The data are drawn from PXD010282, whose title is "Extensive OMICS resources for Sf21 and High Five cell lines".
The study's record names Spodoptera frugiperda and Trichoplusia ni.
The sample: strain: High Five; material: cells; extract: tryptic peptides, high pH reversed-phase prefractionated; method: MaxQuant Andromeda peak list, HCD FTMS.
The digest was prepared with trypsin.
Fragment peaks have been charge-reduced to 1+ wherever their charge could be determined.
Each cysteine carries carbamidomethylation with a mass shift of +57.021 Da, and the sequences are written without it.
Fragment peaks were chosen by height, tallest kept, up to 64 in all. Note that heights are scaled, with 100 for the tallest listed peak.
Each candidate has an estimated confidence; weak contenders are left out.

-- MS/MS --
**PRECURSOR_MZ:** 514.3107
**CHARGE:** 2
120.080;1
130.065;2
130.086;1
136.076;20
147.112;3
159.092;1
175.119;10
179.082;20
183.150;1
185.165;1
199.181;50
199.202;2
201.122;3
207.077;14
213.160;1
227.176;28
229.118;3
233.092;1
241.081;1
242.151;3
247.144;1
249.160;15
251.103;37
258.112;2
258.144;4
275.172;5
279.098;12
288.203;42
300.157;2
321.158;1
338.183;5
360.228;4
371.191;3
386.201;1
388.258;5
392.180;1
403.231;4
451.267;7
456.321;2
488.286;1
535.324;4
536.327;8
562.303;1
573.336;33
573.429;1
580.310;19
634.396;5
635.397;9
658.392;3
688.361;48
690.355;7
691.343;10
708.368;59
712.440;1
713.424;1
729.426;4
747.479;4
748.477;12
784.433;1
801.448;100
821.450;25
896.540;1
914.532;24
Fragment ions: 175.119 is y1 +R, 288.203 is y2 +I, 403.231 is y3 +D, 573.336 is y5 +GI, 688.361 is y6 +D, 801.448 is y7 +L, 914.532 is y8 +L, 227.176 is b2 +IL, 386.201 is y3-NH3, 199.181 is a2, 201.122 is LD-CO internal, 229.118 is LD internal
Candidate: ILLDGIDIR - confident, 99%
Elemental formula: C46H82N12O14
Bond coverage: 7 of 8
Organism: Trichoplusia ni